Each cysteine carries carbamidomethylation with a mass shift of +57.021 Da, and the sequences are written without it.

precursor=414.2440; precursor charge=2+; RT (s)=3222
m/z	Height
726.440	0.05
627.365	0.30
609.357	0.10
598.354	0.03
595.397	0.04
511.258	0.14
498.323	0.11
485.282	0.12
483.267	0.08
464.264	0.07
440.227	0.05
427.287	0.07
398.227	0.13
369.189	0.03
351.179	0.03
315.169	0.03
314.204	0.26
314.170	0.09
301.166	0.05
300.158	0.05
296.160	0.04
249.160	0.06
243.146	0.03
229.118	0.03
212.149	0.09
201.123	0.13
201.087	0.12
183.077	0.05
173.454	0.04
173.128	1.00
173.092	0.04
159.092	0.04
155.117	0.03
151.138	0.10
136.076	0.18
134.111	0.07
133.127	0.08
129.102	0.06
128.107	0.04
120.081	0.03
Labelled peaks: y1 = 151.138; y2 = 314.204; y3 = 427.287; y4 = 498.323; y5 = 627.365; y6 = 726.440; b2 = 201.123; y1-H2O = 133.127; y1-NH3 = 134.111; y5-H2O = 609.357; a2 = 173.128; EA-CO internal = 173.092; EA-H2O internal = 183.077; EA internal = 201.087; VE internal = 229.118; EAL-H2O internal = 296.160; VEA internal = 300.158; EAL internal = 314.170; Y immonium = 136.076
Ranking:
#1 TVEALYK[Label:2H(4)] [almost certain]
Share of listed intensity explained: 70%; Cleavages seen: 6 of 6; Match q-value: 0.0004; Protein's organism: Homo sapiens

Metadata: Organism: Homo sapiens. Sample details: strain: HEK293T; material: cells; extract: FLAG pull-down of PP7-tagged RNA. Protease for the digest: trypsin. Mass spectrometer Orbitrap Fusion, fragmentation HCD.